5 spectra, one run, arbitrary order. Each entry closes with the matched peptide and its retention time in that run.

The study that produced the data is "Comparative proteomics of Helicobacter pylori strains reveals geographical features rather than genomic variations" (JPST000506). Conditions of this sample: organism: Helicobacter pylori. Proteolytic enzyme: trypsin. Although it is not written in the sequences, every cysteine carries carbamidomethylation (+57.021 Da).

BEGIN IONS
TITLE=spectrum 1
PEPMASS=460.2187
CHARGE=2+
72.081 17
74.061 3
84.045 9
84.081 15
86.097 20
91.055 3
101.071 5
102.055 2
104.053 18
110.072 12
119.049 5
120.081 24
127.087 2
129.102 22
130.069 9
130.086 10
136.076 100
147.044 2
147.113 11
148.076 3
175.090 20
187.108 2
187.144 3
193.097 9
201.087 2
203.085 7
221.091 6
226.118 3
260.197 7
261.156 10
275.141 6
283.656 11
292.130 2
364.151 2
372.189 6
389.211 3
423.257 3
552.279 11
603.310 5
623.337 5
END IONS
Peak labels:
Y immonium	136.076
F immonium	120.081
y_1-H2O	129.102
K-NH3 immonium	84.081
y_4	552.279
y_1	147.113
y_1-NH3	130.086
y_2	261.156
Q-NH3 immonium	84.045
a_2	193.097
b_2-H2O	203.085
b_2	221.091
y_3-NH3	372.189
Q immonium	101.071
y_3	389.211
internal YQ	292.130
Candidate peptides:
1. YGFYQNK	98%
RT: 25.6 min

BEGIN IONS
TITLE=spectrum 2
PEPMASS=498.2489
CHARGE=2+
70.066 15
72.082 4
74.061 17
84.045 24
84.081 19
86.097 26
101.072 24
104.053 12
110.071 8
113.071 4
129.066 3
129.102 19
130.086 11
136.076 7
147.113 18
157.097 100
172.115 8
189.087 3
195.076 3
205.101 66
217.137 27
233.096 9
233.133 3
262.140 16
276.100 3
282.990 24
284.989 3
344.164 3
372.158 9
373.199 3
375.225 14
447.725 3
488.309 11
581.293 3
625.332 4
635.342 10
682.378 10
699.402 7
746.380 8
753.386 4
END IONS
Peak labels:
a_2	205.101
L/I immonium	86.097
Q immonium	101.072
Q-NH3 immonium	84.045
K-NH3 immonium	84.081
y_1-H2O	129.102
y_1	147.113
a_1	74.061
y_2	262.140
y_3	375.225
M immonium	104.053
y_4	488.309
y_1-NH3	130.086
y_5	635.342
b_2	233.096
y_6-NH3	746.380
y_6-CH4SO	699.402
y_6-H2O^2+	373.199
y_7^2+	447.725
Candidate peptides:
1. TMQM(ox)ILDK	99%
RT: 42.3 min

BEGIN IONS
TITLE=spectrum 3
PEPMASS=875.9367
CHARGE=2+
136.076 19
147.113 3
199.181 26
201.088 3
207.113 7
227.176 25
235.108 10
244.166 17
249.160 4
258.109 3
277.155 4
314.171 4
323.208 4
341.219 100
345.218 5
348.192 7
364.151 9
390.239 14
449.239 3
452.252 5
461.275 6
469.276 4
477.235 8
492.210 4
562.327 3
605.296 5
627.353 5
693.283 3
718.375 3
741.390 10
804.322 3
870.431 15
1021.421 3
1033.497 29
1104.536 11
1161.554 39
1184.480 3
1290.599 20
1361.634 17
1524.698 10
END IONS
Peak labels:
y_3	341.219
y_11	1161.554
y_9	1033.497
a_2	199.181
b_2	227.176
y_12	1290.599
Y immonium	136.076
y_13	1361.634
y_2	244.166
y_8	870.431
b_3	390.239
y_10	1104.536
y_7	741.390
y_14	1524.698
internal YA	235.108
internal YAE	364.151
internal LYAE	477.235
internal YA-CO	207.113
internal LYA	348.192
b_4	461.275
y_4-NH3	452.252
y_6	627.353
internal LY	277.155
y_3-H2O	323.208
y_4	469.276
internal LY-CO	249.160
y_1	147.113
b_7	718.375
internal AEG	258.109
internal AE	201.088
Candidate peptides:
1. ILYAEGAYENSAQPPK	90%
2. ILYAEGAYESNAQPPK	5%
More than one sequence is compatible with the scan.
RT: 89.0 min

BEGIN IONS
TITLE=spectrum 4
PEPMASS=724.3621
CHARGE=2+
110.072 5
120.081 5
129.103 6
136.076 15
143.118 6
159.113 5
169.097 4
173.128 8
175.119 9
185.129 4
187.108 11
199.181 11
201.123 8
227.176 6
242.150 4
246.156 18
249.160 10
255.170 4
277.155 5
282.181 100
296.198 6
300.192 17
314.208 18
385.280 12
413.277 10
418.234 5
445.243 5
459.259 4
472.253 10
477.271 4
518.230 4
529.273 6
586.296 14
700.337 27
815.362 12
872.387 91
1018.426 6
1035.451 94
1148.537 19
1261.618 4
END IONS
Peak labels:
b_3-H2O	282.181
y_10	1035.451
y_9	872.387
y_7	700.337
y_11	1148.537
internal SLL	314.208
y_2	246.156
b_3	300.192
Y immonium	136.076
y_6	586.296
a_4	385.280
y_8	815.362
b_2	187.108
internal LL-CO	199.181
internal LY-CO	249.160
y_4	472.253
b_4	413.277
y_1	175.119
internal SL-CO	173.128
internal SL	201.123
internal SLL-H2O	296.198
y_10-NH3	1018.426
y_5	529.273
internal LL	227.176
internal LY	277.155
a_2	159.113
b_2-H2O	169.097
internal SLLY	477.271
y_12	1261.618
y_10^2+	518.230
Candidate peptides:
1. VSLLYGDNGGPEAR	99%
RT: 99.0 min

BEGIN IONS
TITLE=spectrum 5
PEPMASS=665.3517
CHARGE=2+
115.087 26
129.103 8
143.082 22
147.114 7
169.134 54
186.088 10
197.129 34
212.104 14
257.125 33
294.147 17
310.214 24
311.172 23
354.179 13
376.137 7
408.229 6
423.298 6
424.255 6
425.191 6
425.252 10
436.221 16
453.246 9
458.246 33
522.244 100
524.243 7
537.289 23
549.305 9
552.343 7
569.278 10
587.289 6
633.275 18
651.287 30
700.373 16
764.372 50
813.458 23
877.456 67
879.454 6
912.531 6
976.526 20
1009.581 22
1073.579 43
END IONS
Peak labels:
y_4	522.244
y_7	877.456
internal PV-CO	169.134
y_6	764.372
y_9	1073.579
internal PV	197.129
b_3	257.125
y_4-CH4SO	458.246
y_5	651.287
a_2	115.087
internal PVL	310.214
internal NPV	311.172
y_7-CH4SO	813.458
y_9^2+	537.289
y_9-CH4SO	1009.581
b_2	143.082
y_8	976.526
y_5-H2O	633.275
y_2	294.147
b_5-NH3	436.221
y_6-CH4SO	700.373
internal NP	212.104
b_4	354.179
a_5	425.252
internal AN	186.088
b_5	453.246
b_6-NH3	549.305
y_1-H2O	129.103
internal PVLLE	552.343
y_1	147.114
internal PMM(ox)	376.137
internal PVLL	423.298
y_8-CH4SO	912.531
y_3	425.191
y_5-CH4SO	587.289
internal NPVL	424.255
Candidate peptides:
1. AANPVLLEPMM(ox)K	85%
2. AANPVLLEPM(ox)MK	15%
Too few site-determining ions to place the modification firmly.
RT: 115.0 min